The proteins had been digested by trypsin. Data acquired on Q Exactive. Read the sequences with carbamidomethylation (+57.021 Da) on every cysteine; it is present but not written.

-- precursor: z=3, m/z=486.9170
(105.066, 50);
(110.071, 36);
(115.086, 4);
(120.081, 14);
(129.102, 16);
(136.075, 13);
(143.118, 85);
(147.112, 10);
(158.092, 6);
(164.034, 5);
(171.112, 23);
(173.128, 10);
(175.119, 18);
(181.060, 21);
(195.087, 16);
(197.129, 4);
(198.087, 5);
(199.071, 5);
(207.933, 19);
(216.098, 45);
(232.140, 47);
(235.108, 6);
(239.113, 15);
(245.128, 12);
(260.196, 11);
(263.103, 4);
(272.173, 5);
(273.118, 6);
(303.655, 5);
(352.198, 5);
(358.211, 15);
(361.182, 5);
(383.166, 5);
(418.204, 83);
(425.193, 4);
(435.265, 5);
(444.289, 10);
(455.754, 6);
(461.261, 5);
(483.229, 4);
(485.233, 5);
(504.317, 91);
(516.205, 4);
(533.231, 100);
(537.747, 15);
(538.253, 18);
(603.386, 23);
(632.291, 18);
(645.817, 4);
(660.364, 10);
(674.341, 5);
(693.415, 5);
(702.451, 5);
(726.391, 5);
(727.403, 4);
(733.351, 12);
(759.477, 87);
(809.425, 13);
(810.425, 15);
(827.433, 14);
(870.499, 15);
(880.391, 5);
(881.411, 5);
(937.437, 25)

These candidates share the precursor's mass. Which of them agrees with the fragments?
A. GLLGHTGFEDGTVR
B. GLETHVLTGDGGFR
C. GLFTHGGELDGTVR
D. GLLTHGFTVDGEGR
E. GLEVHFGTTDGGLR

D (GLLTHGFTVDGEGR). Totals of matched b and y ions: 2 for A, 3 for B, 3 for C, 12 for D and 2 for E.

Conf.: high, 99%
Ions assigned:
Imm-H: 110.071
Imm-F: 120.081
a2: 143.118
y1-NH3: 158.092
b2: 171.112
y1: 175.119
int HG: 195.087
y2: 232.140
int TH: 239.113
int LTH: 352.198
y3: 361.182
y4: 418.204
y5-NH3: 516.205
y5: 533.231
y10 2+: 537.747
y10 2+ iso1: 538.253
y6: 632.291
b7: 726.391
y7: 733.351
b8-H2O: 809.425
b8: 827.433
y9: 937.437
Apparently also in the isolation window: SQGVVPFLK (2+, m/z 487.79): y1 147.112, b2 216.098, y2 260.196, b3 273.118, y4 504.317, y5 603.386, y6 702.451, y7 759.477